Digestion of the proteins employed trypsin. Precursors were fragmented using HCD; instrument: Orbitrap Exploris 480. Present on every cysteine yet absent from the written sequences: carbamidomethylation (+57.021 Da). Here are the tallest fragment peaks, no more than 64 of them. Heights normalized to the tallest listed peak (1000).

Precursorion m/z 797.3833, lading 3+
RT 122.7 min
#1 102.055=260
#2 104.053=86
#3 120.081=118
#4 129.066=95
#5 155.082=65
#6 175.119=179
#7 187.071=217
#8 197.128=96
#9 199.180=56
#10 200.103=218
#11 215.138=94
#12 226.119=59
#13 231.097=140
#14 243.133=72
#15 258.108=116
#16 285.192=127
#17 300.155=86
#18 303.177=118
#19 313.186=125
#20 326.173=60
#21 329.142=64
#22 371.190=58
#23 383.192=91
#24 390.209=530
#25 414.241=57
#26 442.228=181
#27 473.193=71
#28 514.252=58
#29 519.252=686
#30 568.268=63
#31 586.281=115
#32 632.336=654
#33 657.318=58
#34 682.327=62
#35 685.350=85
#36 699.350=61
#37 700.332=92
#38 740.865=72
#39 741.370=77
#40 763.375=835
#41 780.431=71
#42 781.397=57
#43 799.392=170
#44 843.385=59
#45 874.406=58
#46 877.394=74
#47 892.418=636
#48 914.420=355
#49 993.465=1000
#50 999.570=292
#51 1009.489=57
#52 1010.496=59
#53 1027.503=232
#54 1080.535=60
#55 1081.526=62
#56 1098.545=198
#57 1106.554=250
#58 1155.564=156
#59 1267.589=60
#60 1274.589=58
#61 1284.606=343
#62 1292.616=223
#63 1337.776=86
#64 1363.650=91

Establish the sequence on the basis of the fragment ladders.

Charge 3+ and m/z 797.3833 put the neutral mass of the precursor at 2389.128 Da.

From the C-terminus, the y series, with water plus one proton (19.018) as its origin:
y1 175.119: +156.101 = R
y2 303.177: +128.058 = Q
y3 390.209: +87.032 = S
y4 519.252: +129.043 = E
y5 632.336: +113.084 = L/I
y6 763.375: +131.039 = M
y7 892.418: +129.043 = E
y8 993.465: +101.047 = T
y9 1106.554: +113.089 = L/I
y? 1292.616: +186.062 = a mass that would fit W, or A + D, or E + G
y? 1363.650: +71.034 = A
From the last y ion to the whole peptide (MH+): 1026.49 = an unresolved gap

b ladder, starting at 1.007 for a proton, read from the N-terminus:
b? 129.066: +128.059 = a mass that would fit Q, or A + G
b? 200.103: +71.037 = A
b? 313.186: +113.083 = L/I
b? 442.228: +129.042 = E
b? 586.281: +144.053 = a mass that would fit G + S
b? 799.392: +213.111 = a mass that would fit G + R, or N + V
b? 914.420: +115.028 = D
b? 1027.503: +113.083 = L/I
b? 1098.545: +71.042 = A
b? 1155.564: +57.019 = G
b? 1284.606: +129.042 = E

The steps fix <128.059>ALE<144.053><213.111>DLAGELTEMLESQR, where a mass stands for residues that they leave open. L = Leu or Ile.

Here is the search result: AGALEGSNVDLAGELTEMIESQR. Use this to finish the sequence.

128.059 Da is AG, whose residues add up to 128.059.
144.053 Da is GS, whose residues add up to 144.053.
213.111 Da is NV, whose residues add up to 213.111.
Total: 2389.143 Da calculated, 2389.128 Da from the precursor.

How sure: 90%
What each peak is:
imm(E)	102.055
imm(M)	104.053
b(2)	129.066
y(1)	175.119
EG internal	187.071
LT-H2O internal	197.128
b(3)	200.103
LT internal	215.138
TE internal	231.097
LE internal	243.133
AGE internal	258.108
a(4)	285.192
LEG internal	300.155
y(2)	303.177
b(4)	313.186
GALE internal	371.190
y(3)	390.209
b(5)	442.228
y(4)	519.252
b(7)-H2O	568.268
b(7)	586.281
y(5)	632.336
y(12)++	682.327
y(6)	763.375
b(9)	799.392
y(7)-H2O	874.406
y(7)	892.418
b(10)	914.420
y(8)	993.465
b(11)-H2O	1009.489
b(11)-H2O isotope	1010.496
b(11)	1027.503
b(12)-H2O	1080.535
b(12)	1098.545
y(9)	1106.554
b(13)	1155.564
b(14)-NH3	1267.589
b(14)	1284.606
y(11)	1292.616
y(12)	1363.650